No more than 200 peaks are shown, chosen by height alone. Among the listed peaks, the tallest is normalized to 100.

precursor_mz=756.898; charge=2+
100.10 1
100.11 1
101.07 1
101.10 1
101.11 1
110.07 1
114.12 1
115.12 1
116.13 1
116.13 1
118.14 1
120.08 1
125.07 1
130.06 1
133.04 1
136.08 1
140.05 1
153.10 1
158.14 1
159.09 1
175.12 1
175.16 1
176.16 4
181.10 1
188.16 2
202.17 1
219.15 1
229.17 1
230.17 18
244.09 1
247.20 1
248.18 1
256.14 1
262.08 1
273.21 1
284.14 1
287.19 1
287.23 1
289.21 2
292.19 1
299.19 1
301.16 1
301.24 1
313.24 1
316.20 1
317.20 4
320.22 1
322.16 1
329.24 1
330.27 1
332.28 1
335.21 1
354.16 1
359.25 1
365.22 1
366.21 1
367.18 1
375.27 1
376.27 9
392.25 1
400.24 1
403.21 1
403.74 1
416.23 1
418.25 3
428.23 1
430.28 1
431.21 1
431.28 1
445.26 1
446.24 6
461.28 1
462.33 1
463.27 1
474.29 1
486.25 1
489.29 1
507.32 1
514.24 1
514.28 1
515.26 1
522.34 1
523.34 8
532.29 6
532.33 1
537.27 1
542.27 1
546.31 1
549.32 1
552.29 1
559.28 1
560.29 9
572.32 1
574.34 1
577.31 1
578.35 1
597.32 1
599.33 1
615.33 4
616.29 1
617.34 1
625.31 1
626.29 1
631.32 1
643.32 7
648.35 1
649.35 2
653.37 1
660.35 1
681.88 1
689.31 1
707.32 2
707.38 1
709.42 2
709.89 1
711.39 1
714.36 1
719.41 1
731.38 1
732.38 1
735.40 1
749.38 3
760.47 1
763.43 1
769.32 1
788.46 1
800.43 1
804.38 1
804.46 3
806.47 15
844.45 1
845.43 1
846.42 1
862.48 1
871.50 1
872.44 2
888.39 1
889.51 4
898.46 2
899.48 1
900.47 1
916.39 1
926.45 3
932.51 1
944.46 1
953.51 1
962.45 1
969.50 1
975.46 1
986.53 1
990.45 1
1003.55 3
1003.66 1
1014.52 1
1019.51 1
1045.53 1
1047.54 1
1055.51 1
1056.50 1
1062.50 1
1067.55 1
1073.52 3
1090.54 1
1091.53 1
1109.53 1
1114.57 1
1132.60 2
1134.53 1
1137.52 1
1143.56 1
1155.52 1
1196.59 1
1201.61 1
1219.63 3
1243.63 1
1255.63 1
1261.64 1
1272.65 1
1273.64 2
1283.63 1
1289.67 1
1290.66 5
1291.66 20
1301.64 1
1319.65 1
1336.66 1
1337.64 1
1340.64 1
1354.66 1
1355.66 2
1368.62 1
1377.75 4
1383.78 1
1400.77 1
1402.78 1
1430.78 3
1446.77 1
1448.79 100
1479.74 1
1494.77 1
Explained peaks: 376.27 -> y1 +K[+229.1629]; 523.34 -> y2 +F; 709.42 -> y3 +W; 806.47 -> y4 +P; 403.74 -> y4++; 953.51 -> y5 +M[+15.9949]; 1067.55 -> y6 +N; 1196.59 -> y7 +E; 317.20 -> b1 +[+229.1629]-S; 446.24 -> b2 +E; 560.29 -> b3 +N; 707.32 -> b4 +M[+15.9949]; 804.38 -> b5 +P; 990.45 -> b6 +W; 1137.52 -> b7 +F; 359.25 -> y1-NH3; 889.51 -> y5-CH4SO; 1003.55 -> y6-CH4SO; 1132.60 -> y7-CH4SO; 428.23 -> b2-H2O; 542.27 -> b3-H2O; 643.32 -> b4-CH4SO; 689.31 -> b4-H2O; 926.45 -> b6-CH4SO; 1073.52 -> b7-CH4SO; 289.21 -> a1; 418.25 -> a2; 532.29 -> a3; 962.45 -> a6; 1109.53 -> a7; 431.21 -> internal PWF; 120.08 -> immonium F; 159.09 -> immonium W; 230.17 -> intact tag
Proposed peptides:
  [+229.1629]-SENM[+15.9949]PWFK[+229.1629] - 0.99
Formula: C64[13C]8H107N13[15N]2O18S
Calculated monoisotopic mass: 1511.7848 Da
Bonds covered: 7 of 7
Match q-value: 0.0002
Observed mass: 1511.781 Da
Order not fixed by the main ion series: none

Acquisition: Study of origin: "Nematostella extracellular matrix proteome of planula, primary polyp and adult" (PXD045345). Derived from Nematostella vectensis. Sample details: material: decellularized mesoglea (extracellular matrix). The sample was digested using trypsin. For these measurements the instrument was Q Exactive.